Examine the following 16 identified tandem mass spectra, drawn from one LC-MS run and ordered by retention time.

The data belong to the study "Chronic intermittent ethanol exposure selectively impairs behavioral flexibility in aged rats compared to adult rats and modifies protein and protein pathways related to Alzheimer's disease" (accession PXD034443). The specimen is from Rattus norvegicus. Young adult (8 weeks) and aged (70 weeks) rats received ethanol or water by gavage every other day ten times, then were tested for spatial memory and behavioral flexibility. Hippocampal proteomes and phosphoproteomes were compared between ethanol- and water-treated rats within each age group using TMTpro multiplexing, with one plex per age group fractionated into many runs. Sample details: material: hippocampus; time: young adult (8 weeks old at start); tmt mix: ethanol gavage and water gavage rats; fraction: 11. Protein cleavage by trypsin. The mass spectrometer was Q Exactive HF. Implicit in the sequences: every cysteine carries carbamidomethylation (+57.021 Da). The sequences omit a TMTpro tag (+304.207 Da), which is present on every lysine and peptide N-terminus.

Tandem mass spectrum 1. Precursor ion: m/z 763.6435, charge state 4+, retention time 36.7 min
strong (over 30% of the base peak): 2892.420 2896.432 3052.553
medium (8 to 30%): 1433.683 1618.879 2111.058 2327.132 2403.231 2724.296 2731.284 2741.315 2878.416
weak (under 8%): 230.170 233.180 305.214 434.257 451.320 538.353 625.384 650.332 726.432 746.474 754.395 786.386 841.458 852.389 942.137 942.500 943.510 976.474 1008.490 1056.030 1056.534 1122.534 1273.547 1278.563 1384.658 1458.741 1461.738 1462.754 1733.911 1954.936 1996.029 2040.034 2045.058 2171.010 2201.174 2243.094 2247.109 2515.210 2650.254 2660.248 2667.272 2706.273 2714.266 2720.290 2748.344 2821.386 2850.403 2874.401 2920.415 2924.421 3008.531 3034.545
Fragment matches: 305.214 [intact tag] | 434.257 [b1] | 451.320 [y1] | 538.353 [y2] | 625.384 [y3] | 650.332 [b3] | 726.432 [y4] | 841.458 [y5] | 852.389 [b5] | 942.500 [y6] | 1008.490 [b6] | 1122.534 [b7] | 1433.683 [b10] | 1618.879 [y9] | 1733.911 [y10]
Ranking:
  ETDSDRNPVDKEDTDTSSK 90%
Monoisotopic mass: 3050.5462 Da
Cleavages seen: 13 of 18

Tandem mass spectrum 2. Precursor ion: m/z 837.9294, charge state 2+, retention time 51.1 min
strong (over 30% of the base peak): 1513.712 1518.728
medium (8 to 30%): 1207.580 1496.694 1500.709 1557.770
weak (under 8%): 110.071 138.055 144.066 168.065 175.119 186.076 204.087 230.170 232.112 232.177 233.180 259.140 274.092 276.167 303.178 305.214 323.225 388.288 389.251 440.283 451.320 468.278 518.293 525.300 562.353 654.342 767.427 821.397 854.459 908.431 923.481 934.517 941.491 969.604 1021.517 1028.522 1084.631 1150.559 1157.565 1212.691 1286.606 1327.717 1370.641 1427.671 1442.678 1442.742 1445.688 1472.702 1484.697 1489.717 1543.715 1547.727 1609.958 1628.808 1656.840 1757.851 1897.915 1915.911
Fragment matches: 175.119 [y1] | 259.140 [y2-NH3] | 276.167 [y2] | 305.214 [intact tag] | 389.251 [y3] | 440.283 [a1] | 468.278 [b1] | 518.293 [y4] | 525.300 [b2] | 654.342 [b3] | 767.427 [b4] | 821.397 [y7] | 854.459 [b5] | 908.431 [y8] | 923.481 [b6-H2O] | 941.491 [b6] | 1021.517 [y9] | 1028.522 [b7] | 1150.559 [y10] | 1157.565 [b8] | 1207.580 [y11] | 1286.606 [b9]
Ranking:
  YGEISSSEEITR 99%
Monoisotopic mass: 1673.8433 Da
Cleavages seen: 11 of 11

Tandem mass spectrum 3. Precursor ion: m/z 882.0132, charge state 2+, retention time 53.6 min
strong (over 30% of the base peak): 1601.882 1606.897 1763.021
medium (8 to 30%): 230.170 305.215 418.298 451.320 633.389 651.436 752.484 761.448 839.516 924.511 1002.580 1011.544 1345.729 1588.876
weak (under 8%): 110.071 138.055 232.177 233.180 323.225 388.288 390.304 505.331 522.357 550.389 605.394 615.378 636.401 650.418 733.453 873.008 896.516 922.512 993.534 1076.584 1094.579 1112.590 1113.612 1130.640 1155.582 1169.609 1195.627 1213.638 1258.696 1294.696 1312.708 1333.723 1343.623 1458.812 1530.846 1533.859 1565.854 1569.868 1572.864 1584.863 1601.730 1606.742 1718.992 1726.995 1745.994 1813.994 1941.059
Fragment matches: 305.215 [intact tag] | 390.304 [a1] | 418.298 [b1] | 451.320 [y1] | 505.331 [b2] | 550.389 [y2] | 605.394 [a3] | 615.378 [b3-H2O] | 633.389 [b3] | 651.436 [y3] | 733.453 [a4] | 752.484 [y4] | 761.448 [b4] | 839.516 [y5] | 873.008 [p-H2O^2] | 896.516 [a5] | 924.511 [b5] | 993.534 [b6-H2O] | 1002.580 [y6] | 1011.544 [b6] | 1094.579 [b7-H2O] | 1112.590 [b7] | 1113.612 [y7-NH3] | 1130.640 [y7] | 1195.627 [b8-H2O] | 1213.638 [b8] | 1258.696 [y8] | 1294.696 [b9-H2O] | 1312.708 [b9] | 1345.729 [y9] | 1763.021 [p]
Ranking:
  LSQQYSTTVK 99%
Monoisotopic mass: 1762.0122 Da
Cleavages seen: 9 of 9

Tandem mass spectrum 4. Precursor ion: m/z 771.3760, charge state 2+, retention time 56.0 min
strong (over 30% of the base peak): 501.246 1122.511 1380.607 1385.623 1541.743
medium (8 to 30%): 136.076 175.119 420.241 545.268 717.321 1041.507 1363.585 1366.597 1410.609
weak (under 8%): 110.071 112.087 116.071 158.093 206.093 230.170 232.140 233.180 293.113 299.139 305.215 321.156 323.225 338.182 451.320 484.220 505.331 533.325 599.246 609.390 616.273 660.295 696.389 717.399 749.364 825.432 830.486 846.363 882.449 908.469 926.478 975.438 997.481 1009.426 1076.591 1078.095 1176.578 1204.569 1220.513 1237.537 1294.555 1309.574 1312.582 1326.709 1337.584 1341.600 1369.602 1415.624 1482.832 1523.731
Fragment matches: 112.087 [R-NH3 immonium] | 136.076 [Y immonium] | 158.093 [y1-NH3] | 175.119 [y1] | 305.215 [intact tag] | 321.156 [y2-NH3] | 338.182 [y2] | 420.241 [b1] | 484.220 [y3-NH3] | 501.246 [y3] | 505.331 [a2] | 533.325 [b2] | 599.246 [y4-NH3] | 616.273 [y4] | 696.389 [b3] | 717.321 [y5] | 825.432 [b4] | 846.363 [y6] | 908.469 [b5-H2O] | 926.478 [b5] | 1009.426 [y7] | 1041.507 [b6] | 1122.511 [y8] | 1176.578 [a7] | 1204.569 [b7] | 1541.743 [p]
Ranking:
  DIYETDYYR 99%
Monoisotopic mass: 1540.7370 Da
Cleavages seen: 8 of 8

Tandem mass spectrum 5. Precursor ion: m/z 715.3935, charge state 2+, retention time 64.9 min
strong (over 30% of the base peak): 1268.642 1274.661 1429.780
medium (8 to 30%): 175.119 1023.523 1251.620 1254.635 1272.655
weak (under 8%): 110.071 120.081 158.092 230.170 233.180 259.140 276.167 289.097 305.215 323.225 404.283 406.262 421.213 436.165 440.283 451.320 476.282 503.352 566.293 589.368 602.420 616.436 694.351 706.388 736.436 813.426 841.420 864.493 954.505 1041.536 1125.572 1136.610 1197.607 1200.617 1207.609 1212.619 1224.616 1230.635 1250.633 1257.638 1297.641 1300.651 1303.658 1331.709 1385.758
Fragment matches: 120.081 [F immonium] | 158.092 [y1-NH3] | 175.119 [y1] | 259.140 [y2-NH3] | 276.167 [y2] | 305.215 [intact tag] | 406.262 [b1] | 476.282 [y4] | 566.293 [b2] | 589.368 [y5] | 694.351 [b3] | 706.388 [p-H2O^2] | 736.436 [y6] | 813.426 [a4] | 841.420 [b4] | 864.493 [y7] | 954.505 [b5] | 1023.523 [b6-H2O] | 1041.536 [b6] | 1136.610 [b7-H2O] | 1429.780 [p]
Ranking:
  TCQFLSITR 90%
Monoisotopic mass: 1428.7720 Da
Cleavages seen: 8 of 8

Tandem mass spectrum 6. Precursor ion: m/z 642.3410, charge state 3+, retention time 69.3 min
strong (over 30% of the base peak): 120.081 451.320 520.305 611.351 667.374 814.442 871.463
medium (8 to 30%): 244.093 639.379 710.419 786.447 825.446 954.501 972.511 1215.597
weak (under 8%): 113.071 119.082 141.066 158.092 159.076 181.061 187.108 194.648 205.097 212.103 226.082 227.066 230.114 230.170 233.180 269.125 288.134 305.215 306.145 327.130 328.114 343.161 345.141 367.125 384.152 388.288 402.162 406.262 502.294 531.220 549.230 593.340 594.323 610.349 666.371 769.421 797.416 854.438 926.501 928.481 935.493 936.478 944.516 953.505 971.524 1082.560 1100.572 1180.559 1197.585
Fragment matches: 120.081 [F immonium] | 141.066 [internal-GT-H2O] | 159.076 [internal-GT] | 205.097 [internal-FG] | 212.103 [internal-TQ-H2O] | 230.114 [internal-TQ] | 244.093 [internal-QD] | 288.134 [internal-FGT-H2O] | 305.215 [intact tag] | 306.145 [internal-FGT] | 327.130 [internal-TQD-H2O] | 343.161 [internal-QDV] | 345.141 [internal-TQD] | 402.162 [internal-GTQD] | 406.262 [b1] | 451.320 [y1] | 502.294 [b2-H2O] | 520.305 [b2] | 593.340 [y2-H2O] | 594.323 [y2-NH3] | 611.351 [y2] | 639.379 [a3] | 667.374 [b3] | 710.419 [y3] | 786.447 [a4] | 797.416 [b4-NH3] | 814.442 [b4] | 825.446 [y4] | 854.438 [b5-NH3] | 871.463 [b5] | 935.493 [y5-H2O] | 936.478 [y5-NH3] | 944.516 [a6] | 953.505 [y5] | 954.501 [b6-H2O] | 972.511 [b6] | 1082.560 [b7-H2O] | 1100.572 [b7] | 1197.585 [b8-H2O] | 1215.597 [b8]
Ranking:
  TNFFGTQDVCK 99%
Monoisotopic mass: 1924.0010 Da
Cleavages seen: 10 of 10

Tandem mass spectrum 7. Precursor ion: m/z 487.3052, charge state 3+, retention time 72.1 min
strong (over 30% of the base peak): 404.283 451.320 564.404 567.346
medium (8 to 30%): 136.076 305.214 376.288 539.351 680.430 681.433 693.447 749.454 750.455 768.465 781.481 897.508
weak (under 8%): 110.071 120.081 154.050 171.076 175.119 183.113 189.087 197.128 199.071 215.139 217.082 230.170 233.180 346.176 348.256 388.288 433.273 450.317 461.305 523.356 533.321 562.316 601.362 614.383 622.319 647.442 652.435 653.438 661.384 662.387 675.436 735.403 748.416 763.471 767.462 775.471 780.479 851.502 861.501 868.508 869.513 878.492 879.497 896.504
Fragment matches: 136.076 [Y immonium] | 189.087 [internal-SE-CO] | 199.071 [internal-SE-H2O] | 217.082 [internal-SE] | 305.214 [intact tag] | 376.288 [a1] | 404.283 [b1] | 451.320 [y1] | 539.351 [a2] | 564.404 [y2] | 567.346 [b2] | 652.435 [a3] | 675.436 [y3-H2O] | 680.430 [b3] | 693.447 [y3] | 749.454 [b4-H2O] | 767.462 [b4] | 780.479 [y4] | 868.508 [a5] | 878.492 [b5-H2O] | 896.504 [b5]
Ranking:
  VYISELK 99%
Monoisotopic mass: 1458.8943 Da
Cleavages seen: 6 of 6

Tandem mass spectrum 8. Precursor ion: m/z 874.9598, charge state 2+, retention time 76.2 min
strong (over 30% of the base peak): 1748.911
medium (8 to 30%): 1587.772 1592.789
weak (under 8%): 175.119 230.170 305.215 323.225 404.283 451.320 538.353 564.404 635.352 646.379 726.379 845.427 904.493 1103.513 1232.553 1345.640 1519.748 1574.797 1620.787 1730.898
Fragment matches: 175.119 [y1] | 305.215 [intact tag] | 404.283 [b1] | 845.427 [y6] | 904.493 [b5] | 1103.513 [y8] | 1232.553 [y9] | 1345.640 [y10] | 1574.797 [b10] | 1748.911 [p]
Ranking:
  VIEEEWQQIDR 90%
Monoisotopic mass: 1747.9066 Da
Cleavages seen: 5 of 10

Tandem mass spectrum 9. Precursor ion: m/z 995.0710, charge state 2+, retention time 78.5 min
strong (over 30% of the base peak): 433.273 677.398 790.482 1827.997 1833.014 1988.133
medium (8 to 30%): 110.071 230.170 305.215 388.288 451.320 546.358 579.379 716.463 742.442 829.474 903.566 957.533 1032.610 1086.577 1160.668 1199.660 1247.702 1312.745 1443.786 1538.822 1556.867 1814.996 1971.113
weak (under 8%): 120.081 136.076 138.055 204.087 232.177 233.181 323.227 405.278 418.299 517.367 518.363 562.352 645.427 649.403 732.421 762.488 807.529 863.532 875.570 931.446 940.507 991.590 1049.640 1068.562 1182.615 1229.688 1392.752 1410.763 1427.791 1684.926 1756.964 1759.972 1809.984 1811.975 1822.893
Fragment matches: 136.076 [Y immonium] | 305.215 [intact tag] | 405.278 [a1] | 433.273 [b1] | 451.320 [y1] | 518.363 [a2] | 546.358 [b2] | 562.352 [y2-NH3] | 579.379 [y2] | 649.403 [a3] | 677.398 [b3] | 742.442 [y3] | 762.488 [a4] | 790.482 [b4] | 829.474 [y4] | 875.570 [a5] | 903.566 [b5] | 940.507 [y5-NH3] | 957.533 [y5] | 1032.610 [b6] | 1068.562 [y6-H2O] | 1086.577 [y6] | 1160.668 [b7] | 1199.660 [y7] | 1229.688 [b8-H2O] | 1247.702 [b8] | 1312.745 [y8] | 1392.752 [b9-H2O] | 1410.763 [b9] | 1443.786 [y9] | 1538.822 [b10] | 1556.867 [y10]
Ranking:
  QIMLLEQSYQK 99%
Monoisotopic mass: 1988.1262 Da
Cleavages seen: 10 of 10

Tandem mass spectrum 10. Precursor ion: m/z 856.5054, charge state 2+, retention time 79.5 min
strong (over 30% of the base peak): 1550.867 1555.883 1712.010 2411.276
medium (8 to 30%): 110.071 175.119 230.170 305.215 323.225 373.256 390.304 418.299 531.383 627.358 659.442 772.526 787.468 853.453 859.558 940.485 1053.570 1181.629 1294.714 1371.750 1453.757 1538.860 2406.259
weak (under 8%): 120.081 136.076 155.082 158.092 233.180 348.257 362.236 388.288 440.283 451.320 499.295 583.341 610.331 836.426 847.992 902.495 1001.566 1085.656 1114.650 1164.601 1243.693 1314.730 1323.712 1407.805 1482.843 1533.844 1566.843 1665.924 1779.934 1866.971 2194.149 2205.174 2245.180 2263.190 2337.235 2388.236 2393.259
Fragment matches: 158.092 [y1-NH3] | 175.119 [y1] | 305.215 [intact tag] | 390.304 [a1] | 418.299 [b1] | 531.383 [b2] | 610.331 [y6-NH3] | 627.358 [y6] | 659.442 [b3] | 772.526 [b4] | 836.426 [y8-NH3] | 847.992 [p-NH3^2] | 853.453 [y8] | 859.558 [b5] | 940.485 [y9] | 1053.570 [y10] | 1085.656 [b7] | 1164.601 [y11-NH3] | 1181.629 [y11] | 1294.714 [y12] | 1712.010 [p]
Ranking:
  ILQISPEGPLQGR 99%
Monoisotopic mass: 1710.9953 Da
Cleavages seen: 7 of 12

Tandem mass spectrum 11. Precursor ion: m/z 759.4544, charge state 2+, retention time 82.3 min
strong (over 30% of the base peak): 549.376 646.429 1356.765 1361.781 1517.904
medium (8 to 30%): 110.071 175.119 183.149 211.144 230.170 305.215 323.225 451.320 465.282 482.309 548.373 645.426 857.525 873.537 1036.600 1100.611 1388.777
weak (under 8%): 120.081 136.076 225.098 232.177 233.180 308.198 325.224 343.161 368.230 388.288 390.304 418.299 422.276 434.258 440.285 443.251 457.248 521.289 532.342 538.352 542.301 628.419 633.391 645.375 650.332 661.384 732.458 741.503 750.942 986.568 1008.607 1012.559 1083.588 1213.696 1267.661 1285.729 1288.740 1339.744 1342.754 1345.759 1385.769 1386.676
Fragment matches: 136.076 [Y immonium] | 175.119 [y1] | 305.215 [intact tag] | 368.230 [y3-NH3] | 390.304 [a1] | 418.299 [b1] | 465.282 [y4-NH3] | 482.309 [y4] | 532.342 [b2] | 542.301 [y9-NH3^2] | 633.391 [a3] | 645.375 [y5] | 661.384 [b3] | 750.942 [p-NH3^2] | 857.525 [y7] | 873.537 [b5] | 986.568 [y8] | 1008.607 [a6] | 1036.600 [b6] | 1083.588 [y9-NH3] | 1100.611 [y9] | 1517.904 [p]
Ranking:
  LNEVLYPPLR 99%
Monoisotopic mass: 1516.8938 Da
Cleavages seen: 6 of 9

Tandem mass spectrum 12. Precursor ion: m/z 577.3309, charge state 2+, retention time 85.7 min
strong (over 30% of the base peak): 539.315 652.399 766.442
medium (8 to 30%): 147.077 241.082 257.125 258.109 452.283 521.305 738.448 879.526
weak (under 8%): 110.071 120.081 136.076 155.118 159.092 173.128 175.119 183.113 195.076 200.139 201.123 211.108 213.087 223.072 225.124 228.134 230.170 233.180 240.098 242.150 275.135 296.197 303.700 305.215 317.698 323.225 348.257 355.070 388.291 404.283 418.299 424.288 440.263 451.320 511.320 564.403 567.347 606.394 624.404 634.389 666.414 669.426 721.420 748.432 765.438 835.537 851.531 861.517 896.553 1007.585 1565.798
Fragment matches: 120.081 [F immonium] | 147.077 [y1] | 173.128 [internal-SL-CO] | 183.113 [internal-SL-H2O] | 200.139 [internal-LN-CO] | 201.123 [internal-SL] | 228.134 [internal-LN] | 242.150 [internal-LQ] | 257.125 [y2-H2O] | 258.109 [y2-NH3] | 275.135 [y2] | 305.215 [intact tag] | 424.288 [a1] | 452.283 [b1] | 511.320 [a2] | 521.305 [b2-H2O] | 539.315 [b2] | 624.404 [a3] | 634.389 [b3-H2O] | 652.399 [b3] | 738.448 [a4] | 748.432 [b4-H2O] | 766.442 [b4] | 851.531 [a5] | 861.517 [b5-H2O] | 879.526 [b5] | 1007.585 [b6]
Ranking:
  FSLNLQQ 99%
Monoisotopic mass: 1152.6464 Da
Cleavages seen: 6 of 6

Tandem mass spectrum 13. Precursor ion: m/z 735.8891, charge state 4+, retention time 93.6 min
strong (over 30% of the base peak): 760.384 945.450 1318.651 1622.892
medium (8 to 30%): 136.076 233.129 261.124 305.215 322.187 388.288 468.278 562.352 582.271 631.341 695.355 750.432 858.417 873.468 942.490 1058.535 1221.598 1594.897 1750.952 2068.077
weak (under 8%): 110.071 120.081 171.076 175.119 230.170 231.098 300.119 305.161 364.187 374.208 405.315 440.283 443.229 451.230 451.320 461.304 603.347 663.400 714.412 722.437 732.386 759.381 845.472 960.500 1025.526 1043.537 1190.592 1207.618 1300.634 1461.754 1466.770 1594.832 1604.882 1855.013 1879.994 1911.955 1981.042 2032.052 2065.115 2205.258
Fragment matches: 120.081 [F immonium] | 136.076 [Y immonium] | 175.119 [y1] | 231.098 [internal-TE] | 233.129 [internal-PY-CO] | 261.124 [internal-PY] | 305.161 [y2-NH3] | 305.215 [intact tag] | 322.187 [y2] | 364.187 [internal-YLS] | 374.208 [internal-PYL] | 440.283 [a1] | 451.230 [y3] | 468.278 [b1] | 562.352 [internal-EK] | 582.271 [y4] | 603.347 [a2] | 631.341 [b2] | 663.400 [internal-TEK] | 695.355 [y5] | 732.386 [a3] | 750.432 [internal-STEK] | 760.384 [b3] | 845.472 [a4] | 858.417 [y6] | 873.468 [b4] | 942.490 [b5-H2O] | 945.450 [y7] | 960.500 [b5] | 1043.537 [b6-H2O] | 1058.535 [y8] | 1190.592 [b7] | 1221.598 [y9] | 1300.634 [y10-H2O] | 1318.651 [y10] | 1594.897 [a8] | 1604.882 [b8-H2O] | 1622.892 [b8] | 1750.952 [y11] | 1879.994 [y12] | 1981.042 [y13] | 2065.115 [b12-H2O] | 2068.077 [y14]
Ranking:
  YYEISTEKPYLSYLMEFR 99%
Monoisotopic mass: 2939.5276 Da
Cleavages seen: 17 of 17

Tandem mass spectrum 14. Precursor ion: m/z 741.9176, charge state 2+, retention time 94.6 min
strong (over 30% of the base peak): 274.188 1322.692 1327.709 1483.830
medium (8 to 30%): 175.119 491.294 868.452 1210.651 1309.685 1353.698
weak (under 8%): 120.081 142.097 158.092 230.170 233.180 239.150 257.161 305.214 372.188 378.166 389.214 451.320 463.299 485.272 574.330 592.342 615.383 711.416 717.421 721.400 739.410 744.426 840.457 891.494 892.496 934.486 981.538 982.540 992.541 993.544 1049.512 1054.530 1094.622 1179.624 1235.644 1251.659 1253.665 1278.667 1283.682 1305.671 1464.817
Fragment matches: 120.081 [F immonium] | 158.092 [y1-NH3] | 175.119 [y1] | 257.161 [y2-NH3] | 274.188 [y2] | 305.214 [intact tag] | 372.188 [y3-NH3] | 378.166 [internal-TFE] | 389.214 [y3] | 463.299 [a1] | 485.272 [y4-NH3] | 491.294 [b1] | 574.330 [b2-H2O] | 592.342 [b2] | 615.383 [y5] | 711.416 [a3] | 721.400 [b3-H2O] | 739.410 [b3] | 744.426 [y6] | 840.457 [a4] | 868.452 [b4] | 891.494 [y7] | 981.538 [b5] | 992.541 [y8] | 1094.622 [b6]
Ranking:
  WTFEILDVR 99%
Monoisotopic mass: 1481.8203 Da
Cleavages seen: 8 of 8

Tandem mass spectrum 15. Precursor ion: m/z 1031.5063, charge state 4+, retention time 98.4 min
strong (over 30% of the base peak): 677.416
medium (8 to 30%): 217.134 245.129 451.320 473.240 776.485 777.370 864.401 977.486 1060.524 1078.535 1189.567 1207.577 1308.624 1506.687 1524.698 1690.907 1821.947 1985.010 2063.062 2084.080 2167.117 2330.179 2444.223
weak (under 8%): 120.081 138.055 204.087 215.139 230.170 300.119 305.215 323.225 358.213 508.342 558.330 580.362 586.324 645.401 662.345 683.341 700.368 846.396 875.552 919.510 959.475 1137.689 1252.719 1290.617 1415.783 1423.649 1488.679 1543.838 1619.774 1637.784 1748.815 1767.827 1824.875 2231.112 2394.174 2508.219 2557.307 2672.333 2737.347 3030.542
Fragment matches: 120.081 [F immonium] | 215.139 [internal-LT] | 305.215 [intact tag] | 451.320 [y1] | 580.362 [y2] | 662.345 [b3] | 677.416 [y3] | 776.485 [y4] | 777.370 [b4] | 846.396 [b5-H2O] | 864.401 [b5] | 875.552 [y5] | 959.475 [b6-H2O] | 977.486 [b6] | 1060.524 [b7-H2O] | 1078.535 [b7] | 1189.567 [b8-H2O] | 1207.577 [b8] | 1290.617 [b9-H2O] | 1308.624 [b9] | 1423.649 [b10] | 1506.687 [b11-H2O] | 1524.698 [b11] | 1619.774 [b12-H2O] | 1637.784 [b12] | 1748.815 [b13-H2O]
Ranking:
  NQDDSLTETDTLEITDQDMFGDASTSLVVPEK 90%
Monoisotopic mass: 4121.9971 Da
Cleavages seen: 15 of 31

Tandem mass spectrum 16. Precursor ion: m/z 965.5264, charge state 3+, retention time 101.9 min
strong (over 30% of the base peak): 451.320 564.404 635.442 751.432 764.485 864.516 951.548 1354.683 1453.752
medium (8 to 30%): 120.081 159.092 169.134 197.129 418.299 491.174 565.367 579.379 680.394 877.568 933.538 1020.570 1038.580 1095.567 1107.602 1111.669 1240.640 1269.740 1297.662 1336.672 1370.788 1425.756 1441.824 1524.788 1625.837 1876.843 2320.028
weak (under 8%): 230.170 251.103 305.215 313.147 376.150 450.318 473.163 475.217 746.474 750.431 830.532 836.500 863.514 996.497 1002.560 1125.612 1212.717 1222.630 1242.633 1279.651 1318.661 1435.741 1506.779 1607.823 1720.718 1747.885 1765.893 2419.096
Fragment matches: 120.081 [F immonium] | 305.215 [intact tag] | 418.299 [b1] | 451.320 [y1] | 564.404 [y2] | 565.367 [b2] | 635.442 [y3] | 680.394 [b3] | 746.474 [y4-H2O] | 751.432 [b4] | 764.485 [y4] | 864.516 [b5] | 877.568 [y5] | 933.538 [b6-H2O] | 951.548 [b6] | 1020.570 [b7-H2O] | 1038.580 [b7] | 1107.602 [b8-H2O] | 1111.669 [y7] | 1125.612 [b8] | 1212.717 [y8] | 1222.630 [b9-H2O] | 1240.640 [b9] | 1269.740 [y9] | 1279.651 [b10-H2O] | 1297.662 [b10] | 1336.672 [b11-H2O] | 1354.683 [b11] | 1370.788 [y10] | 1425.756 [a12] | 1435.741 [b12-H2O] | 1441.824 [y11] | 1453.752 [b12] | 1506.779 [b13-H2O] | 1524.788 [b13] | 1607.823 [b14-H2O] | 1625.837 [b14] | 1765.893 [b16-H2O]
Ranking:
  LFDALSSSDGGVATGTFSLEALK 99%
Monoisotopic mass: 2893.5570 Da
Cleavages seen: 21 of 22